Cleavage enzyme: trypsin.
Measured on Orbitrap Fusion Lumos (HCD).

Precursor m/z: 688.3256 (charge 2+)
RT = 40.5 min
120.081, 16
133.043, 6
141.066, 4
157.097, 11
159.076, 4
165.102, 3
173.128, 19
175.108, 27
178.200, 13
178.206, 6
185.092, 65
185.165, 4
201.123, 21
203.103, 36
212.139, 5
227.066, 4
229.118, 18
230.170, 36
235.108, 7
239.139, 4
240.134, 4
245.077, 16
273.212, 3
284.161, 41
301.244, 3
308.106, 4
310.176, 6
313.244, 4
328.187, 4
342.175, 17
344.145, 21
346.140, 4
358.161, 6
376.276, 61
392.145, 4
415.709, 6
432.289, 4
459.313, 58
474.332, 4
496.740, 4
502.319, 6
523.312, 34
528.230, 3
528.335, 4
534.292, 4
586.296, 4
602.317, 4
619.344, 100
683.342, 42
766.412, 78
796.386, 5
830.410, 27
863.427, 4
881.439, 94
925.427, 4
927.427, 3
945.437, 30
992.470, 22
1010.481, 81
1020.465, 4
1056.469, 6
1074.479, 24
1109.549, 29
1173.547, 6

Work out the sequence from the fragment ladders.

Given a precursor m/z of 688.3256 and a charge of 2+, the neutral mass equals 1374.637 Da.

The y series goes from the C-terminus, and its starting value is water plus a proton (19.018):
y1 376.276: +357.258 = K(+229.16)
y2 523.312: +147.036 = M(+15.99)
y3 683.342: +160.030 = C(+57.02)
y4 830.410: +147.068 = F
y5 945.437: +115.027 = D
y6 1074.479: +129.042 = E
y7 1173.547: +99.068 = V
Taking the last y ion from MH+ leaves 202.10 = a gap that fits A + M, or T + T (order open)

Reading, N- to C-terminus: <202.10>VEDFC[Carbamidomethyl]M[Oxidation]K[TMT6plex] (unresolved stretches are given as masses).

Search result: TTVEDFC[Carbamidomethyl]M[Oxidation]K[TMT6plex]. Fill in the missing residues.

The gap of 202.10 is TT, calculated 202.095.
Total: 1374.636 Da calculated, 1374.637 Da from the precursor.

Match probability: 99%
Explained peaks:
y3-CH4SO 619.34
y5-CH4SO 881.44
y6-CH4SO 1010.48
y4-CH4SO 766.41
b2-H2O 185.09
y1 376.28
y2-CH4SO 459.31
y3 683.34
b3-H2O 284.16
tag ion 230.17
b2 203.10
y2 523.31
y5 945.44
y7-CH4SO 1109.55
a2 175.11
y4 830.41
y6 1074.48
int VED 344.15
imm. F 120.08
y4++ 415.71
y6-H2O 1056.47
y7 1173.55
imm. C(cam) 133.04
int EDF 392.15
b5-H2O 528.23
y5-H2O 927.43